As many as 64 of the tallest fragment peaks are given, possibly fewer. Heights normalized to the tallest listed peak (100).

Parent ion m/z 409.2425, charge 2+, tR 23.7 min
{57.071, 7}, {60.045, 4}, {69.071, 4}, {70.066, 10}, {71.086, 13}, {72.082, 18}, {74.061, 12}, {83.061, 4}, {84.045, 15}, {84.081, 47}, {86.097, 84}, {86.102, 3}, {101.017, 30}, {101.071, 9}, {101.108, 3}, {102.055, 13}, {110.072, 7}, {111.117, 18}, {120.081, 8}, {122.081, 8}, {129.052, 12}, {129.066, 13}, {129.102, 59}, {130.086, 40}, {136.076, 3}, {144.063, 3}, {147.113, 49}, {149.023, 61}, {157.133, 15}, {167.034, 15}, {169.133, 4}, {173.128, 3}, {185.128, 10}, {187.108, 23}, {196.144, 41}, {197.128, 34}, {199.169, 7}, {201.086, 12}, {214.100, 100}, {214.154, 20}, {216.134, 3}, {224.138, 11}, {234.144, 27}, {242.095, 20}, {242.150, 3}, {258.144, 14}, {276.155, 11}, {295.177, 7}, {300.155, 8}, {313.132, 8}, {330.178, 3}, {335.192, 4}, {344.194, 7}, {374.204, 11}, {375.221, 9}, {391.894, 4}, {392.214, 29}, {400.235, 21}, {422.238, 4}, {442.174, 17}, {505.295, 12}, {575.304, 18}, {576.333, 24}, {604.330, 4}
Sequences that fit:
#1 QIALGTSK (confidence 99%)
Modifications: none | Calculated monoisotopic mass: 816.4705 Da | Precursor error: -0.1 ppm | Share of listed intensity explained: 44% | Backbone bonds with an ion: 6 of 7 | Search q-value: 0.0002 | Source protein: DNA topoisomerase 1 (TOP1, P11387) | Position in protein: 713-720 | Protein's organism: Homo sapiens | Order not fixed by the main ion series: Q1-I2
Matched peaks:
{57.071, 7} ?, {60.045, 4} S immonium, {69.071, 4} ?, {70.066, 10} ?, {71.086, 13} ?, {72.082, 18} ?, {74.061, 12} T immonium, {83.061, 4} ?, {84.045, 15} Q-NH3 immonium, {84.081, 47} K-NH3 immonium, {86.097, 84} L/I immonium, {86.102, 3} ?, {101.017, 30} ?, {101.071, 9} a1, {101.108, 3} K immonium, {102.055, 13} ?, {110.072, 7} ?, {111.117, 18} ?, {120.081, 8} ?, {122.081, 8} ?, {129.052, 12} ?, {129.066, 13} ?, {129.102, 59} y1-H2O, {130.086, 40} y1-NH3, {136.076, 3} ?, {144.063, 3} ?, {147.113, 49} y1, {149.023, 61} ?, {157.133, 15} ?, {167.034, 15} ?, {169.133, 4} ?, {173.128, 3} ?, {185.128, 10} ?, {187.108, 23} ?, {196.144, 41} ?, {197.128, 34} ?, {199.169, 7} ?, {201.086, 12} ?, {214.100, 100} ?, {214.154, 20} a2, {216.134, 3} y2-H2O, {224.138, 11} b2-H2O, {234.144, 27} y2, {242.095, 20} ?, {242.150, 3} b2, {258.144, 14} ?, {276.155, 11} ?, {295.177, 7} b3-H2O, {300.155, 8} ?, {313.132, 8} ?, {330.178, 3} ?, {335.192, 4} y3, {344.194, 7} ?, {374.204, 11} y4-H2O, {375.221, 9} ?, {391.894, 4} ?, {392.214, 29} y4, {400.235, 21} p-H2O²⁺, {422.238, 4} ?, {442.174, 17} ?, {505.295, 12} y5, {575.304, 18} ?, {576.333, 24} y6, {604.330, 4} ?

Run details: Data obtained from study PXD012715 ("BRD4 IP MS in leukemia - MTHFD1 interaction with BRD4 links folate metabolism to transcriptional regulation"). The biological source of the sample is Homo sapiens. The proteins had been digested by trypsin. MS2 spectra: HCD, acquired on Q Exactive.